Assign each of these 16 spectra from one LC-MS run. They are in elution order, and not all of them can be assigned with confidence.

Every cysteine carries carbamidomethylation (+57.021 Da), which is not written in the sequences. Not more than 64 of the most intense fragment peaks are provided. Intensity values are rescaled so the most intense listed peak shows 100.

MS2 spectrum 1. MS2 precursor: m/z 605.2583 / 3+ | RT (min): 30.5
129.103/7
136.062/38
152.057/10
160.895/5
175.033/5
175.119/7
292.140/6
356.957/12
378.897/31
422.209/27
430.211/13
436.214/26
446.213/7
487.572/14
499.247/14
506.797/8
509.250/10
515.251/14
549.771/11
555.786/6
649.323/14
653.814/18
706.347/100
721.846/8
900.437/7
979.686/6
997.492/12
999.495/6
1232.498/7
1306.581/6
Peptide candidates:
1. GDT(+79.97)PGHATPGHGGATSSAR | 85%
PTMs: phosphorylation on T3
Precursor mass error: -0.5 ppm
Cleavages seen: 9 of 18
Protein match: Splicing factor 3B subunit 1 (SF3B1, O75533)
Residues: 271-289
Protein's organism: Homo sapiens
Observed mass: 1812.753 Da
Annotated peaks:
  175.119 y1
  292.140 internal-PGH
  422.209 y9^2+
  487.572 y16^3+
  499.247 y11^2+
  549.771 y12^2+
  649.323 y7
  653.814 y14^2+
  706.347 y8
  721.846 y16-H2O^2+
  900.437 y10
  997.492 y11

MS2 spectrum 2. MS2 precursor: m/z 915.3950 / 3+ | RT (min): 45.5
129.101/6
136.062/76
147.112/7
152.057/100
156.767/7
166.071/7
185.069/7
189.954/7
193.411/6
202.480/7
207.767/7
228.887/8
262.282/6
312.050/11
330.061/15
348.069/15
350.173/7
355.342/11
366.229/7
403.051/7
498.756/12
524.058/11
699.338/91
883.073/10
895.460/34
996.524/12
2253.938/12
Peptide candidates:
1. RPTETNPVTSNS(+79.97)DEECNETVKEK | 20%
2. RPTETNPVTSNSDEECNET(+79.97)VKEK | 20%
3. RPTETNPVTS(+79.97)NSDEECNETVKEK | 15%
The site of the modification is ambiguous.
Observed mass: 2743.163 Da
Annotated peaks (best match):
  129.101 y1-H2O
  147.112 y1
  350.173 b6^2+
  498.756 b9^2+
  699.338 b6
  895.460 b8

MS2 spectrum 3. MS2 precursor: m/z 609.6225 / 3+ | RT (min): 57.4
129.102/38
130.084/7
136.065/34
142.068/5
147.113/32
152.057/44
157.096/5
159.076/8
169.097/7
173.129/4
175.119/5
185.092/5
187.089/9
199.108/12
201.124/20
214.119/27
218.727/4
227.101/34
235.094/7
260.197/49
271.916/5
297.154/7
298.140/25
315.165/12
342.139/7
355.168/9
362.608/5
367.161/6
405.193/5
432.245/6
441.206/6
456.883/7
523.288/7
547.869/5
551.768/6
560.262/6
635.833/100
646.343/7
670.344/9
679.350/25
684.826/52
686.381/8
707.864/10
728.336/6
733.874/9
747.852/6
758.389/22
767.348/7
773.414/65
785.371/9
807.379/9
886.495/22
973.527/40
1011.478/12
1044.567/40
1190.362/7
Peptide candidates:
1. GGVTGSPEASISGS(+79.97)KGDLK | 85%
2. GGVTGSPEASIS(+79.97)GSKGDLK | 15%
The site of the modification is ambiguous.
PTMs: phosphorylation on S14
Precursor mass error: -0.1 ppm
Cleavages seen: 7 of 18
Protein match: Neuroblast differentiation-associated protein AHNAK (AHNAK, Q09666)
Residues: 5726-5744
Protein's organism: Homo sapiens
Observed mass: 1825.846 Da
Annotated peaks (best match):
  129.102 y1-H2O
  130.084 y1-NH3
  147.113 y1
  157.096 internal-GV
  159.076 internal-TG
  173.129 internal-VT-CO
  185.092 internal-SP
  199.108 internal-PE-CO
  201.124 internal-VT
  214.119 b3
  227.101 internal-PE
  260.197 y2
  297.154 b4-H2O
  298.140 internal-PEA
  315.165 b4
  355.168 y6-H2O^2+
  432.245 y4
  441.206 b6-H2O
  635.833 y13-H3PO4^2+
  679.350 y14-H3PO4^2+
  684.826 y13^2+
  686.381 y7-H3PO4
  707.864 y15-H3PO4^2+
  728.336 y14^2+
  747.852 y15-H2O^2+
  758.389 y16-H3PO4^2+
  767.348 y7-NH3
  773.414 y8-H3PO4
  807.379 y16^2+
  886.495 y9-H3PO4
  973.527 y10-H3PO4
  1044.567 y11-H3PO4

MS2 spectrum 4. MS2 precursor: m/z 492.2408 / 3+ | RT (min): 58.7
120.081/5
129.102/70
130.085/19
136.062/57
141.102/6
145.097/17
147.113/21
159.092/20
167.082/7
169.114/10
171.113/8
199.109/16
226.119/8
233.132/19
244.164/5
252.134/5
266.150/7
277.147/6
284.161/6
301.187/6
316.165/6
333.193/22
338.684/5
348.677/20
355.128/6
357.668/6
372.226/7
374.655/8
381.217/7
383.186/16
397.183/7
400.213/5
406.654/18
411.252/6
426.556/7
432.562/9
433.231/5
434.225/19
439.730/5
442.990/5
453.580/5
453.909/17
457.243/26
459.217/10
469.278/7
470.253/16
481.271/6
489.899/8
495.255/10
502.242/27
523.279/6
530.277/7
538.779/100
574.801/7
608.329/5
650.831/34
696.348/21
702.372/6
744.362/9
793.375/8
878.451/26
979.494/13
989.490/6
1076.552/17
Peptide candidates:
1. KTAPTLS(+79.97)PEHWK | 99%
PTMs: phosphorylation on S7
Precursor mass error: -0.8 ppm
Cleavages seen: 5 of 11
Protein match: Chromosome alignment-maintaining phosphoprotein 1 (CHAMP1, Q96JM3)
Residues: 399-410
Protein's organism: Homo sapiens
Observed mass: 1473.701 Da
Annotated peaks:
  129.102 y1-H2O
  130.085 y1-NH3
  147.113 y1
  159.092 immonium W
  284.161 b3-NH3
  301.187 b3
  316.165 y2-NH3
  333.193 y2
  348.677 y5^2+
  381.217 b4-NH3
  383.186 y6-H3PO4^2+
  439.730 y7-H3PO4^2+
  470.253 y3
  538.779 y9-H3PO4^2+
  696.348 y5
  878.451 y7-H3PO4
  979.494 y8-H3PO4
  1076.552 y9-H3PO4

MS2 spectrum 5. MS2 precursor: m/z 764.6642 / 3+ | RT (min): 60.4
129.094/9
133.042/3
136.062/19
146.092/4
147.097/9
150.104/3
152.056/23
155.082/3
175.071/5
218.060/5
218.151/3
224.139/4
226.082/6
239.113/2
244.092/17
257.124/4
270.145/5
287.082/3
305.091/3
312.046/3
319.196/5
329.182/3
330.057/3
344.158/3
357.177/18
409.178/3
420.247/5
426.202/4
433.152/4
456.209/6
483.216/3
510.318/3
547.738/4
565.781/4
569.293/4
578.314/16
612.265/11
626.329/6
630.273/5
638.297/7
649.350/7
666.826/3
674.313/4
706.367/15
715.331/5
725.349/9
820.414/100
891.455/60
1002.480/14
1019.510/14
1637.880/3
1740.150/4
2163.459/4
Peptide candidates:
1. SSS(+79.97)ISGEICGSQQAGGGAGTTTAK | 65%
2. SSSIS(+79.97)GEICGSQQAGGGAGTTTAK | 20%
3. SSSISGEICGS(+79.97)QQAGGGAGTTTAK | 5%
The site of the modification is ambiguous.
Protein match: Regulating synaptic membrane exocytosis protein 3 (RIMS3, Q9UJD0)
Residues: 20-43
Protein's organism: Homo sapiens
Observed mass: 2290.971 Da
Annotated peaks (best match):
  133.042 immonium C(cam)
  175.071 b2
  218.060 internal-CG
  218.151 y2
  244.092 b3-H3PO4
  257.124 internal-QQ
  287.082 internal-CGS-H2O
  305.091 internal-CGS
  319.196 y3
  344.158 internal-SQQ
  357.177 b4-H3PO4
  420.247 y4
  433.152 internal-CGSQ
  565.781 y13-NH3^2+
  578.314 y6
  630.273 b7-H3PO4
  649.350 y7
  706.367 y8
  820.414 y10
  891.455 y11
  1002.480 y12-NH3
  1019.510 y12

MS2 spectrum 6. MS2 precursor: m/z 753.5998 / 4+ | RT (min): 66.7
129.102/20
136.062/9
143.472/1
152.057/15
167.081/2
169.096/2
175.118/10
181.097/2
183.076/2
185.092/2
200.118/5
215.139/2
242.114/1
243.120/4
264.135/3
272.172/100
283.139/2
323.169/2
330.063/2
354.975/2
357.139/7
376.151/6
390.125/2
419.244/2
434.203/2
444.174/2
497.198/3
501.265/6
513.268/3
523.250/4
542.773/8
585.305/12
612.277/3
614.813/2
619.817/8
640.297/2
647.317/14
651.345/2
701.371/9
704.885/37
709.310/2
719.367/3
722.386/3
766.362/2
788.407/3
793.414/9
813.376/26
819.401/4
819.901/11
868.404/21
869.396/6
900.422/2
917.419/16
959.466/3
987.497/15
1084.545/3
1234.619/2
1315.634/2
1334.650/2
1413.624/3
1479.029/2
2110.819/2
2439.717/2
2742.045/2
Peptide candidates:
1. AAKPGPAEAPS(+79.97)PTASPSGDASPPATAPYDPR | 65%
2. AAKPGPAEAPSPTAS(+79.97)PSGDASPPATAPYDPR | 10%
3. AAKPGPAEAPSPT(+79.97)ASPSGDASPPATAPYDPR | 5%
4. AAKPGPAEAPSPTASPSGDAS(+79.97)PPATAPYDPR | 5%
The site of the modification is ambiguous.
Protein match: Zinc finger CCCH domain-containing protein 4 (ZC3H4, Q9UPT8)
Residues: 1094-1124
Protein's organism: Homo sapiens
Observed mass: 3010.370 Da
Annotated peaks (best match):
  175.118 y1
  242.114 internal-PSG
  272.172 y2
  323.169 internal-PGPA
  357.139 internal-PSGD
  376.151 internal-PYD
  523.250 internal-PGPAEA
  542.773 y10^2+
  614.813 b14-H3PO4^2+
  647.317 y5
  722.386 b8
  793.414 b9
  819.401 y7
  987.497 y9
  1084.545 y10
  1413.624 b15

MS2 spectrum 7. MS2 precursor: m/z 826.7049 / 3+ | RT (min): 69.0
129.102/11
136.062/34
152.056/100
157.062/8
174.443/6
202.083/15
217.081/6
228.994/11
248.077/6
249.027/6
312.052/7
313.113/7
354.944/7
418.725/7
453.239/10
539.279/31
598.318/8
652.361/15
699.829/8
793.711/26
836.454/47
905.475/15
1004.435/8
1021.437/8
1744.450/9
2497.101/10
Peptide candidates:
1. NSESESNKVAAETQS(+79.97)PSLFGSTK | 55%
Observed mass: 2477.093 Da
Annotated peaks:
  129.102 y1-H2O
  202.083 b2
  313.113 b3-H2O
  418.725 y8^2+
  453.239 y9-H3PO4^2+
  539.279 y5
  652.361 y6
  836.454 y8
  905.475 y9-H3PO4

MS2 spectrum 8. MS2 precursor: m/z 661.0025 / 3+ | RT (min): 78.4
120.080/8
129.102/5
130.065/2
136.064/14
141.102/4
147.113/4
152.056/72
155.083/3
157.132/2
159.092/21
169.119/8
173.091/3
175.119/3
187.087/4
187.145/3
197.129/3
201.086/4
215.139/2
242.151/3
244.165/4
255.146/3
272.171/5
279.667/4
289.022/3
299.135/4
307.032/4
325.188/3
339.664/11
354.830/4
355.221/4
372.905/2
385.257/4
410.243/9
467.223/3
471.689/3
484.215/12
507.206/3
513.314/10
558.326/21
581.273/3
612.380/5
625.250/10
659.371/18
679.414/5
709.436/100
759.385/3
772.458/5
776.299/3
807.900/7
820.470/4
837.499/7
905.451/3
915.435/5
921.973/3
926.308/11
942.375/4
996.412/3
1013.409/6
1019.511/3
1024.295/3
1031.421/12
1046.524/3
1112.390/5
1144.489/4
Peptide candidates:
1. ERES(+79.97)PPPSALQPVQLPR | 99%
PTMs: phosphorylation on S4
Precursor mass error: +1.4 ppm
Cleavages seen: 9 of 16
Protein match: Myb-related transcription factor, partner of profilin (MYPOP, Q86VE0)
Residues: 199-215
Protein's organism: Homo sapiens
Observed mass: 1979.986 Da
Annotated peaks:
  175.119 y1
  197.129 internal-PV
  242.151 internal-LQ
  255.146 y2-NH3
  272.171 y2
  325.188 internal-QPV
  339.664 b6-H3PO4^2+
  355.221 y6^2+
  385.257 y3
  467.223 b9-H3PO4^2+
  471.689 b8-H2O^2+
  484.215 b4-H3PO4
  507.206 b9-H2O^2+
  513.314 y4
  581.273 b5-H3PO4
  612.380 y5
  709.436 y6
  776.299 b6
  820.470 y7-NH3
  837.499 y7
  942.375 b8-H2O
  1013.409 b9-H2O
  1031.421 b9
  1046.524 b10-H3PO4
  1144.489 b10

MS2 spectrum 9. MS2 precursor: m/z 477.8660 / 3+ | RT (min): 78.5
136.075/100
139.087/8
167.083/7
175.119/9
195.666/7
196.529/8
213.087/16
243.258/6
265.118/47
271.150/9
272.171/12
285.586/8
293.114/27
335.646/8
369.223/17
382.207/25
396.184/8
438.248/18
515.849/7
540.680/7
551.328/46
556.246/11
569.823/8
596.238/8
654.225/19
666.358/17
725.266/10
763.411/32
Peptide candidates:
1. YEYDPDIS(+79.97)PPR | 95%
PTMs: phosphorylation on S8
Precursor mass error: +0.4 ppm
Cleavages seen: 4 of 10
Protein match: BUD13 homolog (BUD13, Q9BRD0)
Residues: 318-328
Protein's organism: Homo sapiens
Observed mass: 1430.576 Da
Annotated peaks:
  136.075 immonium Y
  175.119 y1
  213.087 internal-DP
  265.118 a2
  272.171 y2
  293.114 b2
  369.223 y3
  382.207 y7-H3PO4^2+
  438.248 y4-H3PO4
  551.328 y5-H3PO4
  666.358 y6-H3PO4
  763.411 y7-H3PO4

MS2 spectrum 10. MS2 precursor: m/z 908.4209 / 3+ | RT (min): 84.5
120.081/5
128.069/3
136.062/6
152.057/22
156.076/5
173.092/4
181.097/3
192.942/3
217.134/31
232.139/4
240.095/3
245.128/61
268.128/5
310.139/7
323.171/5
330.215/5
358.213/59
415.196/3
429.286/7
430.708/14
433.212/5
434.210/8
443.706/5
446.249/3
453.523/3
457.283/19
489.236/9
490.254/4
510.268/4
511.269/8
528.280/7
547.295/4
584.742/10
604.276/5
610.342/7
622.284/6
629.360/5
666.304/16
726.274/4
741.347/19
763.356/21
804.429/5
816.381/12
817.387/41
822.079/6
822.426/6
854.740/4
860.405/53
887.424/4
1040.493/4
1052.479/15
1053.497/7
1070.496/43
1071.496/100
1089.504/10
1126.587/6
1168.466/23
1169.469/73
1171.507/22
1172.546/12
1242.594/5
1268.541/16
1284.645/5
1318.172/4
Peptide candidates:
1. ATLGPTPTT(+79.97)PPQPPDPSQPPPGPMQH | 35%
2. ATLGPT(+79.97)PTTPPQPPDPSQPPPGPMQH | 35%
3. ATLGPTPT(+79.97)TPPQPPDPSQPPPGPMQH | 15%
The site of the modification is ambiguous.
Protein match: E3 ubiquitin-protein ligase PPP1R11 (PPP1R11, O60927)
Residues: 101-126
Protein's organism: Homo sapiens
Observed mass: 2722.241 Da
Annotated peaks (best match):
  156.076 y1
  173.092 b2
  430.708 y8^2+
  666.304 y6
  741.347 y14^2+
  763.356 y7
  822.426 b9-H3PO4
  860.405 y8
  1172.546 y11

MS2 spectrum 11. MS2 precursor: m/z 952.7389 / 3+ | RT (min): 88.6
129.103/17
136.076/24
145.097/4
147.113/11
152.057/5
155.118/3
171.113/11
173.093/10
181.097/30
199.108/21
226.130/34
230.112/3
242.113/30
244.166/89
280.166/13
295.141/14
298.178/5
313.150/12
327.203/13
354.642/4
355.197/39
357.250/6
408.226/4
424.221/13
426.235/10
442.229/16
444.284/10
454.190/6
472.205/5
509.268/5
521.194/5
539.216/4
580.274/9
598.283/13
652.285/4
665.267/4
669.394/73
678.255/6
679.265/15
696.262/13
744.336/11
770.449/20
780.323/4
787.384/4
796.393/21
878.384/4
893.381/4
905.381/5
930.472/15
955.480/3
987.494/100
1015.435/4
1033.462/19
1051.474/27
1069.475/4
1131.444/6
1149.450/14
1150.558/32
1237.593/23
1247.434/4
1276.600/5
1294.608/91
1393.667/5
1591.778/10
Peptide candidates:
1. TAS(+79.97)ISSS(+79.97)PSEGTPTVGSYGCTPQSLPK | 45%
2. TAS(+79.97)ISS(+79.97)SPSEGTPTVGSYGCTPQSLPK | 10%
3. TASIS(+79.97)SS(+79.97)PSEGTPTVGSYGCTPQSLPK | 10%
4. TASISS(+79.97)S(+79.97)PSEGTPTVGSYGCTPQSLPK | 10%
The site of the modification is ambiguous.
Observed mass: 2855.195 Da
Annotated peaks (best match):
  129.103 y1-H2O
  136.076 immonium Y
  145.097 a2
  147.113 y1
  171.113 internal-TP-CO
  173.093 b2
  181.097 internal-TP-H2O
  199.108 internal-TP
  242.113 b3-H3PO4
  244.166 y2
  280.166 internal-PTV-H2O
  295.141 internal-PQS-H2O
  298.178 internal-PTV
  313.150 internal-PQS
  355.197 b4-H3PO4
  357.250 y3
  426.235 internal-PQSL
  442.229 b5-H3PO4
  444.284 y4
  472.205 internal-PSEGT
  669.394 y6
  696.262 b7-H3PO4
  770.449 y7
  787.384 y15-H2O^2+
  796.393 y15^2+
  930.472 y8
  987.494 y9
  1150.558 y10
  1237.593 y11
  1247.434 b12-H2O
  1276.600 y12-H2O
  1294.608 y12
  1393.667 y13
  1591.778 y15

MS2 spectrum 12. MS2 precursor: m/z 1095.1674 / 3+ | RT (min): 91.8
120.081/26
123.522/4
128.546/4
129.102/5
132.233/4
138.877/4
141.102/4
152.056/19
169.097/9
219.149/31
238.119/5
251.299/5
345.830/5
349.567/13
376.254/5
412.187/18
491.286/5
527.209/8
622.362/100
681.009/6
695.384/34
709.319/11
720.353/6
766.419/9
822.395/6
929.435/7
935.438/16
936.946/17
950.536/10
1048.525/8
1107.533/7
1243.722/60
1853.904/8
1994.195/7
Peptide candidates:
1. FVPAENDS(+79.97)ILMNPAQDGEVQLSQNDDKTK | 60%
Observed mass: 3282.480 Da
Annotated peaks:
  120.081 immonium F
  129.102 y1-H2O
  219.149 a2
  376.254 y3
  491.286 y4
  527.209 internal-PAEND
  720.353 y6
  935.438 y8
  936.946 y17^2+
  1048.525 y9

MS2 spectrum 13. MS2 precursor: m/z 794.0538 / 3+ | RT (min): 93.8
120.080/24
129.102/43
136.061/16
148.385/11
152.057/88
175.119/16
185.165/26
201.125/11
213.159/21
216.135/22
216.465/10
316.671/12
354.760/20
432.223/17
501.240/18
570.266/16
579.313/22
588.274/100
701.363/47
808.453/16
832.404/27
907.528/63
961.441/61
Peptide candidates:
1. VLSKPPEGVVSEVEMLSS(+79.97)QER | 85%
2. VLSKPPEGVVSEVEMLS(+79.97)SQER | 15%
The site of the modification is ambiguous.
PTMs: phosphorylation on S18
Precursor mass error: +0.1 ppm
Cleavages seen: 5 of 20
Protein match: A-kinase anchor protein 12 (AKAP12, Q02952)
Residues: 488-508
Protein's organism: Homo sapiens
Observed mass: 2379.140 Da
Annotated peaks (best match):
  175.119 y1
  185.165 a2
  201.125 internal-LS
  213.159 b2
  216.135 internal-SK
  432.223 y3
  501.240 y4-H3PO4
  579.313 internal-PPEGVV
  588.274 y5-H3PO4
  701.363 y6-H3PO4
  808.453 b8
  832.404 y7-H3PO4
  907.528 b9
  961.441 y8-H3PO4

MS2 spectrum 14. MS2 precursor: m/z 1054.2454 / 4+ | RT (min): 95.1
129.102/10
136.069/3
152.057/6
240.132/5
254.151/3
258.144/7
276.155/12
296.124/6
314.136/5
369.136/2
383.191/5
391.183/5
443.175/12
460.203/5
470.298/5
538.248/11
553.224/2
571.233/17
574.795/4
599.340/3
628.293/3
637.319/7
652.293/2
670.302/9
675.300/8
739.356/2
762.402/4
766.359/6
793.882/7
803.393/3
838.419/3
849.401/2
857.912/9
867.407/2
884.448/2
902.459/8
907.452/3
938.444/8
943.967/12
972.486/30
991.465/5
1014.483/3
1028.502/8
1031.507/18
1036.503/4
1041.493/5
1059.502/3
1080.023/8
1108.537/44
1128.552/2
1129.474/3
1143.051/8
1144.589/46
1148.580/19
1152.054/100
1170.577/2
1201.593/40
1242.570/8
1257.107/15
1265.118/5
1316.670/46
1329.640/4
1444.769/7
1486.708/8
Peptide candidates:
1. LS(+79.97)AEYEKVELPSEEQVSGSQGPSEEKPAPLATEVFDEK | 99%
PTMs: phosphorylation on S2
Precursor mass error: +0.2 ppm
Cleavages seen: 20 of 37
Protein match: A-kinase anchor protein 12 (AKAP12, Q02952)
Residues: 370-407
Protein's organism: Homo sapiens
Observed mass: 4212.952 Da
Annotated peaks:
  129.102 y1-H2O
  254.151 b3-H3PO4
  258.144 y2-H2O
  276.155 y2
  296.124 internal-PSE-H2O
  314.136 internal-PSE
  383.191 b4-H3PO4
  391.183 y3
  443.175 internal-PSEE
  470.298 internal-KVEL
  538.248 y4
  571.233 internal-PSEEQ
  574.795 y10^2+
  637.319 y5
  670.302 b11^2+
  675.300 b6-H3PO4
  739.356 y21^3+
  766.359 y6
  793.882 b14-H3PO4^2+
  803.393 b7-H3PO4
  849.401 y7-H2O
  857.912 b15-H3PO4^2+
  867.407 y7
  902.459 b8-H3PO4
  907.452 b16-H3PO4^2+
  938.444 y8
  943.967 y17^2+
  972.486 y18^2+
  991.465 y28^3+
  1031.507 b9-H3PO4
  1036.503 y19^2+
  1080.023 y20^2+
  1108.537 y21^2+
  1129.474 b9
  1143.051 y22-H2O^2+
  1144.589 b10-H3PO4
  1148.580 y10
  1152.054 y22^2+
  1201.593 y23^2+
  1242.570 b10
  1257.107 y24-NH3^2+
  1316.670 y12
  1444.769 y13
  1486.708 y28^2+

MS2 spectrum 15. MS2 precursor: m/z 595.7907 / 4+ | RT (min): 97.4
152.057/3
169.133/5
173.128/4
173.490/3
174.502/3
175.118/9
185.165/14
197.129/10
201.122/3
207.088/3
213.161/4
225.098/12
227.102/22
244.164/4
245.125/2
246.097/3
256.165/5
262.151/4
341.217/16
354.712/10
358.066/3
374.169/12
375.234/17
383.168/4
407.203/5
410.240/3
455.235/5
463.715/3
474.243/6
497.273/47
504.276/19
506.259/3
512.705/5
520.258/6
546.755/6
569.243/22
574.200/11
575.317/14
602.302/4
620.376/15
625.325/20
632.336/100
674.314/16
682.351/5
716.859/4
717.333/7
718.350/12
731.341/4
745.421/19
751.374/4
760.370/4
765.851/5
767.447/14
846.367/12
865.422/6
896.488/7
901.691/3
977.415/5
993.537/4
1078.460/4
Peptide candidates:
1. HSS(+79.97)IS(+79.97)PVRLPLNSSLGAELSR | 95%
2. HS(+79.97)SIS(+79.97)PVRLPLNSSLGAELSR | 5%
The site of the modification is ambiguous.
PTMs: phosphorylation on S3 and phosphorylation on S5
Precursor mass error: -0.5 ppm
Cleavages seen: 12 of 20
Protein match: Cyclin-dependent kinase 12 (CDK12, Q9NYV4)
Residues: 381-401
Protein's organism: Homo sapiens
Observed mass: 2379.134 Da
Annotated peaks (best match):
  169.133 internal-PV-CO
  173.128 internal-SL-CO
  175.118 y1
  197.129 internal-PV
  201.122 internal-SL
  207.088 b2-H2O
  225.098 b2
  245.125 y2-NH3
  262.151 y2
  375.234 y3
  407.203 b4-H3PO4
  463.715 b8-H3PO4^2+
  504.276 y4
  512.705 b8^2+
  520.258 b9-H3PO4^2+
  569.243 b9^2+
  574.200 b5-H3PO4
  575.317 y5
  625.325 b11-H3PO4^2+
  632.336 y6
  674.314 b11^2+
  682.351 b12-H3PO4^2+
  731.341 b12^2+
  745.421 y7
  765.851 b13-H2O^2+

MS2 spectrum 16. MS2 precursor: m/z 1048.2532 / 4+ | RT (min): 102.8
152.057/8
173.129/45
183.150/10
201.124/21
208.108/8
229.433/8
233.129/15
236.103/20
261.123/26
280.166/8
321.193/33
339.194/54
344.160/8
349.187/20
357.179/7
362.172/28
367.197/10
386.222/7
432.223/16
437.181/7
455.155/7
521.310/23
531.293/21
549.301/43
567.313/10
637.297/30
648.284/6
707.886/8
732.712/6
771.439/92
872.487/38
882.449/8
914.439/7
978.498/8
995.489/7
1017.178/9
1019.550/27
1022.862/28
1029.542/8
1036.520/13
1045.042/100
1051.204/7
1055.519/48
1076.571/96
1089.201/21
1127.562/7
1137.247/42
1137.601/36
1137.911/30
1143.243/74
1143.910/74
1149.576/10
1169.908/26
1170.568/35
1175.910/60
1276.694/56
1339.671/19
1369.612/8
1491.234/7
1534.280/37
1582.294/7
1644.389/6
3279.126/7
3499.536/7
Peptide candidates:
1. TVSS(+79.97)PIPY(+79.97)TPSPSSSRPISPGLSYASHTVGFTPPTSLTR | 15%
2. TVS(+79.97)SPIPYTPS(+79.97)PSSSRPISPGLSYASHTVGFTPPTSLTR | 10%
3. TVS(+79.97)SPIPYT(+79.97)PSPSSSRPISPGLSYASHTVGFTPPTSLTR | 10%
4. TVS(+79.97)SPIPYTPSPSSSRPIS(+79.97)PGLSYASHTVGFTPPTSLTR | 5%
The site of the modification is ambiguous.
Observed mass: 4188.984 Da
Annotated peaks (best match):
  173.129 a2
  201.124 b2
  280.166 y5-H2O^2+
  357.179 b4-H3PO4
  386.222 y7^2+
  455.155 b4
  567.313 b6-H3PO4
  771.439 y7
  872.487 y8
  1019.550 y9
  1036.520 y20-NH3^2+
  1045.042 y20^2+
  1076.571 y10
  1175.910 y33^3+
  1276.694 y12
  1534.280 y30-NH3^2+

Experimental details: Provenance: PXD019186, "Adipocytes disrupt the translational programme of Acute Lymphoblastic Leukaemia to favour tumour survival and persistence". Taxon: Homo sapiens. The study asks how bone marrow adipocytes change the signalling of acute lymphoblastic leukaemia cells. Nalm-6 cells were co-cultured with 3T3-L1 adipocytes or pre-adipocytes for 24 or 72 h, then profiled by label-free phosphoproteomics. There were two biological replicates per condition, each injected twice. Experimental condition: strain: Nalm-6; material: leukaemia cells isolated from co-culture; health: acute lymphoblastic leukaemia; medium: RPMI 1640 with 10% FBS; extract: phosphopeptides (TiO2 enrichment). Enzymatic digestion was performed using trypsin. Recorded on Q Exactive.